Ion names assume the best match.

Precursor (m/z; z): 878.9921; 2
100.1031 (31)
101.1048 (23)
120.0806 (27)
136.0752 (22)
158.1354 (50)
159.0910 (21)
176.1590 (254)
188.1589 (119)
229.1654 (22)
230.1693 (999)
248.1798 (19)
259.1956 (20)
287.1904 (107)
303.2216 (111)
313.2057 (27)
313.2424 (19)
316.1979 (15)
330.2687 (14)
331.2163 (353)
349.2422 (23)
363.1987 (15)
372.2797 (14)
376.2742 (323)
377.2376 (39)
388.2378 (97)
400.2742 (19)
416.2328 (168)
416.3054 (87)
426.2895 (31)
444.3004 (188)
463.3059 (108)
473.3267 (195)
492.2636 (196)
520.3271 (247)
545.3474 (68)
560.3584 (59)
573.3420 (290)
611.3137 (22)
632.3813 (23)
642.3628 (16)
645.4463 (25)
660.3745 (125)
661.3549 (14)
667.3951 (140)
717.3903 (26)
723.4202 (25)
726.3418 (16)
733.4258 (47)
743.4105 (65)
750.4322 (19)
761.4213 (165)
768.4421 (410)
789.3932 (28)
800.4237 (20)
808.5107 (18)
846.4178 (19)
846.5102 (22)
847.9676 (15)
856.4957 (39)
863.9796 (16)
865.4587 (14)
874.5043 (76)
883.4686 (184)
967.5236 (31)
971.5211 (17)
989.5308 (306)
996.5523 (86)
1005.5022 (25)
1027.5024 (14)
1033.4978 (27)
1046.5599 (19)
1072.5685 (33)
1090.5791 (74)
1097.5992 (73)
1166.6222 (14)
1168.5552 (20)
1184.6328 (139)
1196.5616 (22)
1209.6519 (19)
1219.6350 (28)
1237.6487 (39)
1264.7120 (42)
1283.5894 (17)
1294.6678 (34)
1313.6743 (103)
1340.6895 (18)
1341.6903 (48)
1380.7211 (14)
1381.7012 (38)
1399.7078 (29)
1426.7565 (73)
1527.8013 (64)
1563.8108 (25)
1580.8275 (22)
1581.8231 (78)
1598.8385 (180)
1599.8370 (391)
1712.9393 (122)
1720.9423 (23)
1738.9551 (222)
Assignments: cleaved tag 230.1693 | y5 768.4421 | b1 331.2163 | y1 376.2742 | b7 989.5308 | b3 573.3420 | y3 520.3271 | b2 444.3004 | y6 883.4686 | b5 761.4213 | y4 667.3951 | y9 1184.6328 | b4 660.3745 | a1 303.2216 | y2 463.3059 | y10 1313.6743 | a2 416.3054 | y7 996.5523 | b6 874.5043 | b8 1090.5791 | y11 1426.7565 | y8 1097.5992 | a3 545.3474 | b5-H2O 743.4105 | a5 733.4258 | b6-H2O 856.4957 | b9 1237.6487 | b11 1381.7012 | b10 1294.6678 | b8-H2O 1072.5685 | b2-H2O 426.2895 | b9-H2O 1219.6350 | immonium F 120.0806 | a4 632.3813 | a6 846.5102 | a9 1209.6519 | y5-H2O 750.4322 | b7-H2O 971.5211 | b4-H2O 642.3628 | y6-H2O 865.4587 | y9-H2O 1166.6222
Rank 1: (+229.16)-TIESTIDTFGSK(+229.16) - near certain
Modified residues: a TMT 6/10/11-plex tag on the N-terminus and a TMT 6/10/11-plex tag on K12
Formula: C72[13C]8H131N15[15N]2O26
Intensity explained: 61%
Cleavages seen: 11 of 11
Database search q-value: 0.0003
Taxon: Nematostella vectensis
Precursor neutral mass: 1755.970 Da

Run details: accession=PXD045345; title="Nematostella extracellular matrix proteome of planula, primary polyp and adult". Material from Nematostella vectensis was analysed. Experimental condition: material: decellularized mesoglea (extracellular matrix). The proteins were cleaved with trypsin. MS/MS acquired on Q Exactive.